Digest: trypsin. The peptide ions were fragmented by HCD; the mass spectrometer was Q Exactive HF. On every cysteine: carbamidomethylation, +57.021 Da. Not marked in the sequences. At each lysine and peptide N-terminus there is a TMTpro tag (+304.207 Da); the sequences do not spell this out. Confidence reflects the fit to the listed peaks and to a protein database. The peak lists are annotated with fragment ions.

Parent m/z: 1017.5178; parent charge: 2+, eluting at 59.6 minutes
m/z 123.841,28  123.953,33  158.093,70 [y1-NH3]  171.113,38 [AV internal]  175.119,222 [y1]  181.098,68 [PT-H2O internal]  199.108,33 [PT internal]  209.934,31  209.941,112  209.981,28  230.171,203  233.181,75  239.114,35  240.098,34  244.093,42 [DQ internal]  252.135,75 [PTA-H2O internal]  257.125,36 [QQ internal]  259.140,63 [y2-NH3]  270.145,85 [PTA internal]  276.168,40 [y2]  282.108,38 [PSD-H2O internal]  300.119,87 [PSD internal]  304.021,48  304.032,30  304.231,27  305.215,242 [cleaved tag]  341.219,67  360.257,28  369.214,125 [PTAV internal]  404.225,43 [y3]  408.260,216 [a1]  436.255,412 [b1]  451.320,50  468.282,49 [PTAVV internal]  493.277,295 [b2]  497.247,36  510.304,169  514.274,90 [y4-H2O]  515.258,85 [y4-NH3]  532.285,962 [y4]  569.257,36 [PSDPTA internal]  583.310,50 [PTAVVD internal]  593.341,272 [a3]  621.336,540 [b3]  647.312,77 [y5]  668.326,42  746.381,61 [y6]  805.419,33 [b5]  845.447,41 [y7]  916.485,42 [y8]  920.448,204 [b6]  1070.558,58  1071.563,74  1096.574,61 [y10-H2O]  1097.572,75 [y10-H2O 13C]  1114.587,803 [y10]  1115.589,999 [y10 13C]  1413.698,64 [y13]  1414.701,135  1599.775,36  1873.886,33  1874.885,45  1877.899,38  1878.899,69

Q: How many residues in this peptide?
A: 16 amino acid residues.

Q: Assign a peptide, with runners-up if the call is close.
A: MGQPSDPTAVVDQQTR
Probability correct: 0.99
Other possibilities: none close